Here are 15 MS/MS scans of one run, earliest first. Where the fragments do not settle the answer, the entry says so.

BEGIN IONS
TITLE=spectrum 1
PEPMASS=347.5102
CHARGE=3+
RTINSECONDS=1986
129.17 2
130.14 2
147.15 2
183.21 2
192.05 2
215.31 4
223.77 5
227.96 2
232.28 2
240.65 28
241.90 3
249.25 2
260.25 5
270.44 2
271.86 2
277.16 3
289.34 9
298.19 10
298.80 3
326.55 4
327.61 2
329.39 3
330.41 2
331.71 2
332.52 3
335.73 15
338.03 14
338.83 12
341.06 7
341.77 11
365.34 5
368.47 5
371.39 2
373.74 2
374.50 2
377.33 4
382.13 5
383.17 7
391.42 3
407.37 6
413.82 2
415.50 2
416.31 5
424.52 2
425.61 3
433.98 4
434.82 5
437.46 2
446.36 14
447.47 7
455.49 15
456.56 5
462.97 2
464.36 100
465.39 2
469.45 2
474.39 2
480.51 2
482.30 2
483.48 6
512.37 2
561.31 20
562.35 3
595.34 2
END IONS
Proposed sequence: LNHN[+0.9840]DWIK
Confidence in the match: secure
Runners-up: none in contention
Precursor mass error: +0.1 ppm
Bonds covered: 6 of 7
Measured neutral mass: 1039.509 Da
Residues the ladder does not order: N2-H3
Ion assignments: y(1) = 147.15, b(4)²⁺ = 240.65, y(2) = 260.25, b(5)-H2O²⁺ = 289.34, b(5)²⁺ = 298.19, prec-H2O³⁺ = 341.77, b(3) = 365.34, y(3) = 446.36, y(7)-H2O²⁺ = 455.49, y(7)²⁺ = 464.36, y(4) = 561.31, y(4) 13C = 562.35

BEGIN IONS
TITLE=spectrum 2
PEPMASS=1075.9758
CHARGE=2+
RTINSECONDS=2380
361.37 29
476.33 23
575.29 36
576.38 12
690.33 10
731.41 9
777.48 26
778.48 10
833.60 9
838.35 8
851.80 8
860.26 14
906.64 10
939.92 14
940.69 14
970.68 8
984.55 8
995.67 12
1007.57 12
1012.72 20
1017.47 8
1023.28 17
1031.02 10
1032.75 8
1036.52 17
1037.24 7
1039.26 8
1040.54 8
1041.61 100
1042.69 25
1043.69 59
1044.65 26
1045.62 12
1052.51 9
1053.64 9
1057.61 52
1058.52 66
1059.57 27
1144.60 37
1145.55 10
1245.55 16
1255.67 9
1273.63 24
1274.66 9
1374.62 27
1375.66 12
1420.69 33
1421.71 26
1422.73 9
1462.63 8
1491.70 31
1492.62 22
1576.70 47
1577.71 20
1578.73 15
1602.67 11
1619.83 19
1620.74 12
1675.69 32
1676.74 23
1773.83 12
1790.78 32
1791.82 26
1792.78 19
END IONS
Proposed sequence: SGQC[+57.0215]VQAFETHESDVN[+0.9840]SVR
Confidence in the match: secure
Runners-up: none in contention
Precursor mass error: +1.7 ppm
Bonds covered: 13 of 18
Measured neutral mass: 2149.937 Da
Residues the ladder does not order: G2-V5, S17-R19
Ion assignments: y(3) = 361.37, y(4) = 476.33, y(5) = 575.29, y(5) 13C = 576.38, y(6) = 690.33, b(7) = 731.41, y(7) = 777.48, y(7) 13C = 778.48, b(15)²⁺ = 838.35, b(9) = 1007.57, y(18)²⁺ = 1032.75, y(9) = 1043.69, y(9) 13C = 1044.65, y(10) = 1144.60, y(10) 13C = 1145.55, b(11) = 1245.55, y(11)-H2O = 1255.67, y(11) = 1273.63, y(11) 13C = 1274.66, b(12) = 1374.62, b(12) 13C = 1375.66, y(12) = 1420.69, y(12) 13C = 1421.71, y(13) = 1491.70, y(13) 13C = 1492.62, b(14) = 1576.70, b(14) 13C = 1577.71, y(14)-NH3 = 1602.67, y(14) = 1619.83, y(14) 13C = 1620.74, b(15) = 1675.69, b(15) 13C = 1676.74, b(16)-NH3 = 1773.83, b(16) = 1790.78, b(16) 13C = 1791.82

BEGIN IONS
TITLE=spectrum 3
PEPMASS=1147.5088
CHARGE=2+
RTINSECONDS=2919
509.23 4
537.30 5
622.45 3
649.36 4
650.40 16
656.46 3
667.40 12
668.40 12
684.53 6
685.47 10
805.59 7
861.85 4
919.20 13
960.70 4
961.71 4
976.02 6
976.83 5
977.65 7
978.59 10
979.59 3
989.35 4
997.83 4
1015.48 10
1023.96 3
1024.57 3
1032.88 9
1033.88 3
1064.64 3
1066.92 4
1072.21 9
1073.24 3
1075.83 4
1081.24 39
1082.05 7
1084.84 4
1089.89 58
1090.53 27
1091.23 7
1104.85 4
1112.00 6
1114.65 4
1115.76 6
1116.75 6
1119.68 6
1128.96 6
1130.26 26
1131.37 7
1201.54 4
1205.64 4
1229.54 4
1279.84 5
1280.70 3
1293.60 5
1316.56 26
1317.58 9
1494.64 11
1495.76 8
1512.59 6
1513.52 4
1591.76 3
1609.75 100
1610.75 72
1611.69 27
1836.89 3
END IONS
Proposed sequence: LNDN[+0.9840]GGLPPVSVDTEESHDSNP
Confidence in the match: favoured
Runners-up: LN[+0.9840]DNGGLPPVSVDTEESHDSNP, outside chance
The peaks do not settle the modification site.
Measured neutral mass: 2293.003 Da
Ion assignments (best match): y(6) = 656.46, b(7)-H2O = 667.40, b(7) = 685.47, y(15)²⁺ = 805.59, y(18)²⁺ = 919.20, b(10) = 978.59, b(10) 13C = 979.59, y(9) = 1015.48, b(20)²⁺ = 1032.88, b(21)-H2O²⁺ = 1081.24, b(21)²⁺ = 1089.89, y(21)²⁺ = 1091.23, y(11) = 1229.54, y(12) = 1316.56, y(12) 13C = 1317.58, y(14)-H2O = 1494.64, y(14)-H2O 13C = 1495.76, y(14) = 1512.59, y(14) 13C = 1513.52, y(15)-H2O = 1591.76, y(15) = 1609.75, y(15) 13C = 1610.75, y(18) = 1836.89

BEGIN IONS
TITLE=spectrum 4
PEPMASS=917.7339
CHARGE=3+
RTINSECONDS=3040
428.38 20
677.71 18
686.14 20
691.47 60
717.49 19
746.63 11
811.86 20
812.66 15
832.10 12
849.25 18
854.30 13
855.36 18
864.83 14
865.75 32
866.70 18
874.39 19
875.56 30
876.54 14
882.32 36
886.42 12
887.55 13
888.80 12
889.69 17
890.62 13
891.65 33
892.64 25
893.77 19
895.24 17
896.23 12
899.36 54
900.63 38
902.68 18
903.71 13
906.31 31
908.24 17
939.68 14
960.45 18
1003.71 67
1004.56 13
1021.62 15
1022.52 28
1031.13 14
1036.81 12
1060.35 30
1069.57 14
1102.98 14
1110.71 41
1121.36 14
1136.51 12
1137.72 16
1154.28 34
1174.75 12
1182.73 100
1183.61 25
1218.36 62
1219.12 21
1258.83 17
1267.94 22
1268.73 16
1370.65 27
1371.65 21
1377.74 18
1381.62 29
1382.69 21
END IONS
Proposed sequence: MGQAGSTISNSHAQPFDFPDDSQN[+0.9840]AK
Confidence in the match: outside chance
Runners-up: MGQAGSTISN[+0.9840]SHAQPFDFPDDSQNAK, outside chance; MGQAGSTISNSHAQPFDFPDDSQ[+0.9840]NAK, outside chance; MGQAGSTISNSHAQ[+0.9840]PFDFPDDSQNAK, outside chance
The peaks do not settle the modification site.
Measured neutral mass: 2750.180 Da
Ion assignments (best match): b(14)²⁺ = 686.14, y(12)²⁺ = 691.47, y(24)³⁺ = 855.36, b(17)²⁺ = 865.75, y(25)³⁺ = 874.39, y(8) = 875.56, y(8) 13C = 876.54, y(18)²⁺ = 1003.71, y(9) = 1022.52, y(19)²⁺ = 1060.35, y(20)²⁺ = 1110.71, y(10) or b(22)-NH3²⁺ = 1137.72, y(21)²⁺ = 1154.28, y(22)²⁺ = 1182.73, y(23)²⁺ = 1218.36, b(24)²⁺ = 1267.94, b(14) = 1370.65, b(14) 13C = 1371.65, y(12) = 1381.62, y(12) 13C = 1382.69

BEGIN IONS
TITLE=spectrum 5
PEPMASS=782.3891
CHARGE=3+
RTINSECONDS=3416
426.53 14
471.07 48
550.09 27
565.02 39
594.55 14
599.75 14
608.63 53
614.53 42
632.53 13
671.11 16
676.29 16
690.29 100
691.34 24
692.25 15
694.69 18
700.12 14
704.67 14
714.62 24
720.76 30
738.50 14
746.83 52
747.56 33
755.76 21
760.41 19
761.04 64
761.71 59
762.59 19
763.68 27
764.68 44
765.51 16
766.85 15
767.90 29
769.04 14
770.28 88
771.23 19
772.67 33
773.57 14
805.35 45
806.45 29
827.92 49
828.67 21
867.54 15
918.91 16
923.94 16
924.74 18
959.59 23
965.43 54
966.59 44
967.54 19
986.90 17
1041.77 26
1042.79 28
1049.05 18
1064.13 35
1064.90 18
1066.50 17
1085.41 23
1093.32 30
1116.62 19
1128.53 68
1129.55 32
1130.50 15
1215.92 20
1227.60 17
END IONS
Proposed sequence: KLAIQAYGASIVYC[+57.0215]DPSDESR selected as M+2
Confidence in the match: secure
Runners-up: none in contention
Bonds covered: 10 of 20
Measured neutral mass: 2344.145 Da (M+2 peak)
Residues the ladder does not order: K1-I4, Q5-A9, P16-E19
Ion assignments: b(4) = 426.53, b(11)-H2O²⁺ = 550.09, y(9)²⁺ = 565.02, b(12)²⁺ = 608.63, y(10)²⁺ = 614.53, y(11)²⁺ = 671.11, y(6) = 690.29, y(6) 13C = 691.34, y(12)²⁺ = 714.62, b(14)-H2O²⁺ = 761.04, b(14)²⁺ = 770.28, y(7) = 805.35, y(7) 13C = 806.45, b(15)²⁺ = 827.92, y(17)²⁺ = 959.59, y(8) = 965.43, b(19)²⁺ = 1041.77, b(20)²⁺ = 1085.41, b(11) = 1116.62, y(9) = 1128.53, y(9) 13C = 1129.55, b(12) = 1215.92, y(10) = 1227.60

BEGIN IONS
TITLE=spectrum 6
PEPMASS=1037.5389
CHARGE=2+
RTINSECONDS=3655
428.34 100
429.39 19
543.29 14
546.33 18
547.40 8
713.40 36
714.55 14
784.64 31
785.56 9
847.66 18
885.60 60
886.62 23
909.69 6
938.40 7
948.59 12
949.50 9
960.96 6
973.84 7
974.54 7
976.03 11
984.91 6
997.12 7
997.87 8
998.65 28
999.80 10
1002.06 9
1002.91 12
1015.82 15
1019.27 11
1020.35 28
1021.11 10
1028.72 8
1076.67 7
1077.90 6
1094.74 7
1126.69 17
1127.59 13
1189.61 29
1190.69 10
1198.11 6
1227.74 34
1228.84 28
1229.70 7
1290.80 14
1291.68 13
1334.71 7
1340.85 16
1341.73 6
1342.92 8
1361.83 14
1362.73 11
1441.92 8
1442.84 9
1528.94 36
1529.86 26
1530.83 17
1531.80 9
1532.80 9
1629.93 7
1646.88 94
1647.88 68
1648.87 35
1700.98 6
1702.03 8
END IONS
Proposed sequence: KAC[+57.0215]GD[+14.0157]STLTQITAGLDPVGR
Confidence in the match: uncertain
Runners-up: K[+14.0157]AC[+57.0215]GDSTLTQITAGLDPVGR, uncertain
The peaks do not settle the modification site.
Measured neutral mass: 2073.063 Da
Ion assignments (best match): y(4) = 428.34, y(4) 13C = 429.39, y(5) = 543.29, b(5) = 546.33, b(5) 13C = 547.40, y(7) = 713.40, y(7) 13C = 714.55, y(8) = 784.64, y(8) 13C = 785.56, b(8) = 847.66, y(9) = 885.60, y(9) 13C = 886.62, b(9) = 948.59, b(9) 13C = 949.50, y(19)²⁺ = 973.84, y(10) = 998.65, y(10) 13C = 999.80, prec-H2O²⁺ = 1028.72, b(10) = 1076.67, y(11) = 1126.69, y(11) 13C = 1127.59, b(11) = 1189.61, b(11) 13C = 1190.69, y(12) = 1227.74, y(12) 13C = 1228.84, b(12) = 1290.80, b(12) 13C = 1291.68, y(13) = 1340.85, y(13) 13C = 1341.73, b(13) = 1361.83, b(13) 13C = 1362.73, y(14) = 1441.92, y(15) = 1528.94, y(15) 13C = 1529.86, b(16)-NH3 = 1629.93, b(16) = 1646.88, b(16) 13C = 1647.88

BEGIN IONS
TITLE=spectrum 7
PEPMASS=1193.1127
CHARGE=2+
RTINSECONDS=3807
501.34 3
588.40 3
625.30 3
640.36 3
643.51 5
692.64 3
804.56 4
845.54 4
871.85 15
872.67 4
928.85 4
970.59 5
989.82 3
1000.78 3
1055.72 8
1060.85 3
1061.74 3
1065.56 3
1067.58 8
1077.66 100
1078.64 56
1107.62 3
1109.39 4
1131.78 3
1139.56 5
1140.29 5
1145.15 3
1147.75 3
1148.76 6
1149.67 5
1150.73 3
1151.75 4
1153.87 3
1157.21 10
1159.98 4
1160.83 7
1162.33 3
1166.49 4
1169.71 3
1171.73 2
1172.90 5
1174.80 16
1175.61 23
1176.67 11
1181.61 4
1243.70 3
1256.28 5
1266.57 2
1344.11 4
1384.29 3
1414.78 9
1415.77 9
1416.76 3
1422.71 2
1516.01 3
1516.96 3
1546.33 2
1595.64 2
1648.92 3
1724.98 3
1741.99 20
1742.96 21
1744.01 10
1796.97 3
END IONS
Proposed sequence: ELSEALPETPM[+15.9949]DPITGVGVVASR selected as M+1
Confidence in the match: favoured
Runners-up: none in contention
Measured neutral mass: 2384.211 Da (M+1 peak)
Ion assignments: y(6) = 588.40, b(6) = 643.51, y(9) = 845.54, y(17)²⁺ = 871.85, b(9) = 970.59, y(11) = 1055.72, b(10) = 1067.58, y(14) = 1414.78, y(14) 13C = 1415.77, y(15) = 1516.01, y(15) 13C = 1516.96, y(17)-NH3 = 1724.98, y(17) = 1741.99, y(17) 13C = 1742.96, b(17) = 1796.97

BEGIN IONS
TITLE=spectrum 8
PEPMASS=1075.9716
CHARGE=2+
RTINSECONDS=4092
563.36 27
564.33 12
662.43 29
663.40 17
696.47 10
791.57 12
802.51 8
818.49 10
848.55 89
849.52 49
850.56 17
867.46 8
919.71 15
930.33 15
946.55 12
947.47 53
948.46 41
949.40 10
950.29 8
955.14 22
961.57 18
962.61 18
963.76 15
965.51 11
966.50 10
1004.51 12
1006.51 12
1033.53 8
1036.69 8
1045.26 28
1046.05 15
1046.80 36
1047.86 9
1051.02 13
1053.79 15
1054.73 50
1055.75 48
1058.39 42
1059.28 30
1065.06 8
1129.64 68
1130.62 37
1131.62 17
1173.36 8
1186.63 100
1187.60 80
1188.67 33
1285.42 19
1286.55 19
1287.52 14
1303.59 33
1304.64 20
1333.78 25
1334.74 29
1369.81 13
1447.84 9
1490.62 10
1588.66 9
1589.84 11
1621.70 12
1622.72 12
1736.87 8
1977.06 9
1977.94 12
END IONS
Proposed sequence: ELGDDC[+71.0371]NFGPALGEVGEAMR
Confidence in the match: probable
Runners-up: none in contention
Precursor mass error: -5.7 ppm
Bonds covered: 13 of 19
Measured neutral mass: 2149.929 Da
Residues the ladder does not order: E1-L2, G3-D4, P10-A11, G16-M19
Ion assignments: y(5) = 563.36, y(5) 13C = 564.33, y(6) = 662.43, y(6) 13C = 663.40, y(7) = 791.57, b(7) = 818.49, y(8) = 848.55, y(8) 13C = 849.52, b(8)-H2O = 947.47, b(8)-H2O 13C = 948.46, y(18)²⁺ = 955.14, y(9) = 961.57, b(8) = 965.51, b(9)-H2O = 1004.51, y(11) = 1129.64, y(11) 13C = 1130.62, y(12) = 1186.63, y(12) 13C = 1187.60, b(12) = 1303.59, b(12) 13C = 1304.64, y(13) = 1333.78, y(14) = 1447.84, b(15) = 1588.66, y(15) = 1621.70, y(15) 13C = 1622.72, y(16) = 1736.87, b(19) = 1977.06, b(19) 13C = 1977.94

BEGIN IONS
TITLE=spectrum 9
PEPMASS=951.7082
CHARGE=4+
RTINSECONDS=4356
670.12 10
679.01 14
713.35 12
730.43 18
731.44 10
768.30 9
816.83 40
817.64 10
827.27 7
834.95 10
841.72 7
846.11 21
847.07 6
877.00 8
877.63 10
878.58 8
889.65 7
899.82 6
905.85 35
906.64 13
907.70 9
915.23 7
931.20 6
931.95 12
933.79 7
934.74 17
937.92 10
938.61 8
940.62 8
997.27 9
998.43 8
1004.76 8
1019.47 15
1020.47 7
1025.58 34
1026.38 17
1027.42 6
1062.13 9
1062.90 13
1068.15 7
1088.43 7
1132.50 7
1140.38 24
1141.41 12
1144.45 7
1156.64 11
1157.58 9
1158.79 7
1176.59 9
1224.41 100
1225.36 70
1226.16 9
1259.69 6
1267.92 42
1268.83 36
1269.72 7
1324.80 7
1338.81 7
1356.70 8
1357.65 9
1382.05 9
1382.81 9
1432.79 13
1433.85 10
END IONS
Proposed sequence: unidentified
Measured neutral mass: 3802.804 Da

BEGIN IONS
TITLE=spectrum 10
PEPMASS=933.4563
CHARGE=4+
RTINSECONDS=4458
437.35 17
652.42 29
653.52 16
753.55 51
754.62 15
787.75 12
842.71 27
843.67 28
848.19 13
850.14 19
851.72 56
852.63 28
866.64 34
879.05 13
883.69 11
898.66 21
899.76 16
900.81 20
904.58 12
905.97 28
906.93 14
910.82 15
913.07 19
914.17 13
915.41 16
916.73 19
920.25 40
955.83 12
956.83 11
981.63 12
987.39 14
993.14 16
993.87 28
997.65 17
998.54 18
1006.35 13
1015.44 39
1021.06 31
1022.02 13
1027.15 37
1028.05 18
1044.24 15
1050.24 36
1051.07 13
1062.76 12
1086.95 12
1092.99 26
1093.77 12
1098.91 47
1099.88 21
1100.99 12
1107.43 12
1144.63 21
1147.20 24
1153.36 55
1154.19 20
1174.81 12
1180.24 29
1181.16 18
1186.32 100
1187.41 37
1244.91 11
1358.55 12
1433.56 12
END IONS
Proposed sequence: EHSLIKPYQ[+0.9840]GVGSSSMPLWDFQGSTMLTSQYVR
Confidence in the match: outside chance
Runners-up: EHSLIKPYQGVGSSSMPLWDFQGSTMLTSQYVR selected as M+1, outside chance; EHSLIKPYQGVGSSSMPLWDFQ[+0.9840]GSTMLTSQYVR, outside chance
Measured neutral mass: 3729.796 Da
Ion assignments (best match): y(3) = 437.35, y(5) = 652.42, y(5) 13C = 653.52, y(6) = 753.55, y(6) 13C = 754.62, y(7) = 866.64, b(17)²⁺ = 900.81, b(27)³⁺ = 993.87, y(8) = 997.65, y(17)²⁺ = 1015.44, b(19)²⁺ = 1050.24, y(9) or b(20)-H2O²⁺ = 1098.91, b(31)³⁺ = 1153.36, b(32)³⁺ = 1186.32, b(26)²⁺ = 1433.56

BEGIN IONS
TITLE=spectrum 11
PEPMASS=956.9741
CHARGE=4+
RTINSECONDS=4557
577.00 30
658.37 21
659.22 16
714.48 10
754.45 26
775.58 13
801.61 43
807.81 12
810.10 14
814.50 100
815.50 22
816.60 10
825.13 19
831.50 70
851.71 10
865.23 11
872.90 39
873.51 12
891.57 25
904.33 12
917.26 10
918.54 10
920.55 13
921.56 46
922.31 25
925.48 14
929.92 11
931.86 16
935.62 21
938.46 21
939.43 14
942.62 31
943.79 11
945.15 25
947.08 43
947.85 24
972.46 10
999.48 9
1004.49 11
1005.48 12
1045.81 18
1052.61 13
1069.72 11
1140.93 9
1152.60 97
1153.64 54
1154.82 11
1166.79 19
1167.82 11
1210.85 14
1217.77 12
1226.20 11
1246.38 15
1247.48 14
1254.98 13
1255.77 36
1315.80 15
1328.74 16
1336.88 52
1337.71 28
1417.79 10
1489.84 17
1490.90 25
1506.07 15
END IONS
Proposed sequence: QVYQIVKPLNPN[+0.9840]FC[+57.0215]FLQC[+57.0215]TSAYPLQPEDANLR
Confidence in the match: outside chance
Runners-up: QVYQIVKPLN[+0.9840]PNFC[+57.0215]FLQC[+57.0215]TSAYPLQPEDANLR, outside chance; Q[+0.9840]VYQIVKPLNPNFC[+57.0215]FLQC[+57.0215]TSAYPLQPEDANLR, outside chance; QVYQ[+0.9840]IVKPLNPNFC[+57.0215]FLQC[+57.0215]TSAYPLQPEDANLR, outside chance
The peaks do not settle the modification site.
Measured neutral mass: 3823.867 Da
Ion assignments (best match): y(10)²⁺ = 577.00, b(6)-NH3 = 714.48, y(7) = 814.50, y(7) 13C = 815.50, y(8)-NH3 or b(15)²⁺ = 925.48, y(8) = 942.62, y(8) 13C = 943.79, b(9) = 1069.72, y(10) = 1152.60, y(10) 13C = 1153.64, b(10)-NH3 = 1166.79, b(10)-NH3 13C = 1167.82, b(21)²⁺ = 1255.77, y(11) = 1315.80

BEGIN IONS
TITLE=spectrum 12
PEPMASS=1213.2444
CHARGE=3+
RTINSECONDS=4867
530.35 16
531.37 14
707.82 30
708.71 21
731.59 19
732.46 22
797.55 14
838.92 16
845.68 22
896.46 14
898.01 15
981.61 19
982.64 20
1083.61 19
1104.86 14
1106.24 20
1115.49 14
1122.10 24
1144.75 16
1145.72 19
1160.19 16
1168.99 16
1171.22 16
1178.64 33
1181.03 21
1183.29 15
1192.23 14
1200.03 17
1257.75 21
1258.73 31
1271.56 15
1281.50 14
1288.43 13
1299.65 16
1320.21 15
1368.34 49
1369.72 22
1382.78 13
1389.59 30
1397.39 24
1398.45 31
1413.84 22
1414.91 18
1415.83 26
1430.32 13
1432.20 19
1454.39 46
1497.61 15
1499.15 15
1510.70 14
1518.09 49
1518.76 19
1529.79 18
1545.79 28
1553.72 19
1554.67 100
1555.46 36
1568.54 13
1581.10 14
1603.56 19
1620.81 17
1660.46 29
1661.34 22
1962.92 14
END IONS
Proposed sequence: FENAAAGNKPEAVEVTFADFDGVLYHISN[+0.9840]PNGDK
Confidence in the match: uncertain
Runners-up: FENAAAGNKPEAVEVTFADFDGVLYHISNPN[+0.9840]GDK, uncertain
The peaks do not settle the modification site.
Measured neutral mass: 3636.711 Da
Ion assignments (best match): y(5) = 530.35, y(13)²⁺ = 707.82, y(7) = 732.46, y(8) = 845.68, b(19)²⁺ = 981.61, y(9) = 982.64, y(31)³⁺ = 1083.61, y(10) = 1145.72, y(11) = 1258.73, b(13) = 1299.65, y(25)²⁺ = 1368.34, b(26)²⁺ = 1397.39, y(26)²⁺ = 1432.20, b(28)²⁺ = 1497.61, y(28)²⁺ = 1518.09, y(14) = 1529.79, y(29)²⁺ = 1553.72, b(29)²⁺ = 1554.67, b(30)²⁺ = 1603.56, b(31)²⁺ = 1660.46

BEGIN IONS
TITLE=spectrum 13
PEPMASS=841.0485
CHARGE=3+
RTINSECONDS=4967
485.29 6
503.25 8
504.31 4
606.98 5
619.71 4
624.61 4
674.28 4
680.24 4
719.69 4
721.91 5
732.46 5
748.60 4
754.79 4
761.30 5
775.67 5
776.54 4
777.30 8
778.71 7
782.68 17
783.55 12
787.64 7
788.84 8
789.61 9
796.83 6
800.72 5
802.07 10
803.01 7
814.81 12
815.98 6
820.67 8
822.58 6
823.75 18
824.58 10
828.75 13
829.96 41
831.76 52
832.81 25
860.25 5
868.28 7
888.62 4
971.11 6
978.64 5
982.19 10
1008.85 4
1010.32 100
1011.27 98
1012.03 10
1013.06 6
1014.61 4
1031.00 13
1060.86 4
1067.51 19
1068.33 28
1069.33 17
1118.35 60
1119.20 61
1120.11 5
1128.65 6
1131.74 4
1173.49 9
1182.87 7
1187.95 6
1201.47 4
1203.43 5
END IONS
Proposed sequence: unassigned
Measured neutral mass: 2520.124 Da

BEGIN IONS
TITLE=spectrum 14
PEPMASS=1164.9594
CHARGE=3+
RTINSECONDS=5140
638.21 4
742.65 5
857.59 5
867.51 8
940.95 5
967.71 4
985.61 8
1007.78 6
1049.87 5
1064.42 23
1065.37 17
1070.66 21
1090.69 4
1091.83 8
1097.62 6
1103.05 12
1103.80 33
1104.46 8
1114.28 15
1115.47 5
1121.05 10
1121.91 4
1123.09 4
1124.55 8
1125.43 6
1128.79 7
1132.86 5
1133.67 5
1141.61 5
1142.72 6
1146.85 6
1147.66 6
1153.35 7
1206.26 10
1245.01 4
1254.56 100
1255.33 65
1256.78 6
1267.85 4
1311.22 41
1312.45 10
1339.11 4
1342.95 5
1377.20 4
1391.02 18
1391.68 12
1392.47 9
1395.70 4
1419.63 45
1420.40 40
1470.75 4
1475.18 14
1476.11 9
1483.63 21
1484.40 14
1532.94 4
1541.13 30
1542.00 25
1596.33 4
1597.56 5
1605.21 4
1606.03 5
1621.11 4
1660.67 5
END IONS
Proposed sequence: AIVQDQGC[+57.0215]LPGLILFMDHPN[+0.9840]PPVVHSALLALR
Confidence in the match: uncertain
Runners-up: none in contention
Measured neutral mass: 3491.856 Da
Ion assignments: b(9) = 985.61, b(10)-H2O or y(19)²⁺ = 1064.42, y(29)³⁺ = 1070.66, y(30)³⁺ = 1103.80, y(20)²⁺ = 1121.05, y(22)²⁺ = 1206.26, y(23)²⁺ = 1254.56, y(24)²⁺ = 1311.22, y(25)²⁺ = 1391.02, y(26)²⁺ or b(26)²⁺ = 1419.63, y(27)-H2O²⁺ or y(27)-NH3²⁺ = 1475.18, y(27)²⁺ = 1483.63, y(28)²⁺ = 1541.13

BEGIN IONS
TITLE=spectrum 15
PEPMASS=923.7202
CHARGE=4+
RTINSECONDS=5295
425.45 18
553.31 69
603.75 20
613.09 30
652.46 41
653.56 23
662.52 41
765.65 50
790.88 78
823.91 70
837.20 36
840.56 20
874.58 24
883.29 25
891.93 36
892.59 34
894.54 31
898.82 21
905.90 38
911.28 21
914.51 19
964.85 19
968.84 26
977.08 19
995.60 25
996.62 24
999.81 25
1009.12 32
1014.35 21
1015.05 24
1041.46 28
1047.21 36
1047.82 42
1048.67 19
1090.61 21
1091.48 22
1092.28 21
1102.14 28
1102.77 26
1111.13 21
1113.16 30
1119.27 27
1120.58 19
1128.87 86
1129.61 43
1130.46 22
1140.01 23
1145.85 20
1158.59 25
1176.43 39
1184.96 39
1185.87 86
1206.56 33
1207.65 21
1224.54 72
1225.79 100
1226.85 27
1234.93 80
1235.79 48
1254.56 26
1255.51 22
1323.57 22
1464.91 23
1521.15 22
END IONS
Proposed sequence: LSGLTSTLPDTVLSHLFSQEELVN[+0.9840]NTELVQSYR
Confidence in the match: uncertain
Runners-up: LSGLTSTLPDTVLSHLFSQEELVNN[+0.9840]TELVQSYR, uncertain
The peaks do not settle the modification site.
Measured neutral mass: 3690.852 Da
Ion assignments (best match): y(3) = 425.45, y(4) = 553.31, y(10)²⁺ = 613.09, y(5) = 652.46, y(5) 13C = 653.56, y(11)²⁺ = 662.52, y(6) = 765.65, b(17)-H2O²⁺ = 883.29, b(17)²⁺ = 891.93, y(7) = 894.54, y(8) = 995.60, b(19)²⁺ = 999.81, b(21)²⁺ = 1128.87, y(30)³⁺ or y(19)-NH3²⁺ = 1145.85, b(22)-H2O²⁺ = 1176.43, b(22)²⁺ = 1184.96, y(10) = 1224.54, b(23)²⁺ = 1234.93, y(21)²⁺ = 1254.56, y(11) = 1323.57, b(28)²⁺ = 1521.15

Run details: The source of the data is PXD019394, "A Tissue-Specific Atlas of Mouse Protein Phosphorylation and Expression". This sample is of Mus musculus origin. Sample conditions: run type: fraction series; material: brain; extract: whole proteome, in-gel tryptic digest; fraction: 9. The digestion used trypsin. Instrument: LTQ Orbitrap; fragmentation: CID. MS2 resolution: low (0.5 m/z tolerance).